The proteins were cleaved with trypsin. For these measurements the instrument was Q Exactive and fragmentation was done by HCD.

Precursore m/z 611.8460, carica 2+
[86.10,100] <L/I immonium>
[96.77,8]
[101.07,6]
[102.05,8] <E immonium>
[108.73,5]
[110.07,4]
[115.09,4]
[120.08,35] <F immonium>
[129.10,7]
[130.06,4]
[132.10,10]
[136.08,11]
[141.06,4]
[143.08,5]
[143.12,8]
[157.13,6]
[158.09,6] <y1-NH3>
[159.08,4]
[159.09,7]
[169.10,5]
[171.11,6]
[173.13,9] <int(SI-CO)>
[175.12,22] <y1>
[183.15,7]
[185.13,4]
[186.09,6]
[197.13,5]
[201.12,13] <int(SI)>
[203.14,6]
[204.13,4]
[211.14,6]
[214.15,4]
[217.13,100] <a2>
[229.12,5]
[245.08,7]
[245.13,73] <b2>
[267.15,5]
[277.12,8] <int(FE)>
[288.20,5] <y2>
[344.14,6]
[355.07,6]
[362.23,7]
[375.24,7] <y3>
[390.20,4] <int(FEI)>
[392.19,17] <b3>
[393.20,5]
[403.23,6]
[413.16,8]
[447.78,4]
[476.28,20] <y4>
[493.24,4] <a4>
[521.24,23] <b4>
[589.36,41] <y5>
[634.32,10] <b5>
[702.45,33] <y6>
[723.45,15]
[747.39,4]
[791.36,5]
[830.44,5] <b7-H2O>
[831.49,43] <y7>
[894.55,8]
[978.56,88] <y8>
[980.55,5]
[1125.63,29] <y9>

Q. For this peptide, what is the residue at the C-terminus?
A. Residue: arginine (R).

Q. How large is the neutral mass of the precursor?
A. 1221.677 Da; that is (m/z − 1.00728) times 2.

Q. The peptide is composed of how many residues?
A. Residues: 10.

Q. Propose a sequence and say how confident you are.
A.
1) PFFEIITSIR, very high

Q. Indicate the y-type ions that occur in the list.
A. y1, y2, y3, y4, y5, y6, y7, y8 and y9.